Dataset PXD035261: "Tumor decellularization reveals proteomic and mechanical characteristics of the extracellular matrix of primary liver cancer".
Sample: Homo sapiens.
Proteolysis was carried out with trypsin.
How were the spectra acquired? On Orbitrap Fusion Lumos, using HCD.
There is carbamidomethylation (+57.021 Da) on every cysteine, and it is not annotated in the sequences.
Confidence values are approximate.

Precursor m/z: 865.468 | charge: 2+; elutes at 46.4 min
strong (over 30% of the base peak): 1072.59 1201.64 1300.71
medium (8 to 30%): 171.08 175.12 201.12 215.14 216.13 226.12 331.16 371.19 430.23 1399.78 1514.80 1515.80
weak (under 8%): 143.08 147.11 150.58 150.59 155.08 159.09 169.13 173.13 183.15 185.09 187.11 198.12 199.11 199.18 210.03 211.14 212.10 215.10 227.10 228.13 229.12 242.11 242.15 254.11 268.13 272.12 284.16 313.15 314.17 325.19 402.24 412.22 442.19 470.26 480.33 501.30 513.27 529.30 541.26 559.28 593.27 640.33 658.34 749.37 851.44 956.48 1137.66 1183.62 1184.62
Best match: SKDVVEPLLRPQWY (confidence 99%)
Modifications: none; Monoisotopic mass: 1728.9199 Da; Share of listed intensity explained: 74%; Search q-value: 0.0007; Protein: Valine--tRNA ligase (VARS1, P26640); Species: Homo sapiens; Precursor neutral mass: 1728.921 Da; Order not fixed by the main ion series: S1-K2, P7-L9, P11-Y14
Ions assigned: 593.27 y4, 749.37 y5, 1072.59 y8, 1201.64 y9, 1300.71 y10, 1399.78 y11, 1514.80 y12, 216.13 b2, 331.16 b3, 430.23 b4, 529.30 b5, 658.34 b6, 1137.66 b10, 1183.62 y9-H2O, 1184.62 y9-NH3, 198.12 b2-H2O, 199.11 b2-NH3, 313.15 b3-H2O, 412.22 b4-H2O, 640.33 b6-H2O, 402.24 a4, 501.30 a5, 183.15 internal-PL-CO, 187.11 internal-DV-CO, 201.12 internal-VE-CO, 211.14 internal-PL, 215.10 internal-DV, 226.12 internal-PQ, 227.10 internal-EP, 229.12 internal-VE, 314.17 internal-DVV, 480.33 internal-PLLR, 159.09 W immonium, 1515.80 y12 13C